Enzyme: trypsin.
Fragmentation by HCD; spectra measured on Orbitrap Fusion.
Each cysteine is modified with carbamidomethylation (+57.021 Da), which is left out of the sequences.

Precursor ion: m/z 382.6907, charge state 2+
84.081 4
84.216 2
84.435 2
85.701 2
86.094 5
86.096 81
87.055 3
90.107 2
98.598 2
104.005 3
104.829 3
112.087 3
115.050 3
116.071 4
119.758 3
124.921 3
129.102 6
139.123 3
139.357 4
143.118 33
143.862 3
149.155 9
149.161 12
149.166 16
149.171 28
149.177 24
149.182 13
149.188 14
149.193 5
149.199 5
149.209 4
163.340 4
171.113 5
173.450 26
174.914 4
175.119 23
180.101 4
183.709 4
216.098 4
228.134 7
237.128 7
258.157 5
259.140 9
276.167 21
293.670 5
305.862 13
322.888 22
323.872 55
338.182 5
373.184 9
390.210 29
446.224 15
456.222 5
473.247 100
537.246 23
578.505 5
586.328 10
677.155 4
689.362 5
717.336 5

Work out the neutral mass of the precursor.
Neutral mass: 763.367 Da; formula: (m/z − 1.00728) × 2.

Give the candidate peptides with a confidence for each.
GGIM[Oxidation]NTR
Confidence: 99%

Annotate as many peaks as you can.
473.247 [y4-CH4SO] | 86.096 [imm L/I] | 390.210 [y3] | 537.246 [y4] | 175.119 [y1] | 276.167 [y2] | 586.328 [y5-CH4SO] | 259.140 [y2-NH3] | 373.184 [y3-NH3] | 228.134 [b3] | 258.157 [y2-H2O] | 115.050 [b2] | 112.087 [imm R-NH3] | 87.055 [a2]

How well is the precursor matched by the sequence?
Against the calculated m/z of 382.6896, the error is +2.8 ppm.

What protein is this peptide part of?
Lysine 5,6-aminomutase alpha subunit (FN1863, Q8RHX7), residues 447 to 453.

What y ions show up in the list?
y1, y2, y3 and y4.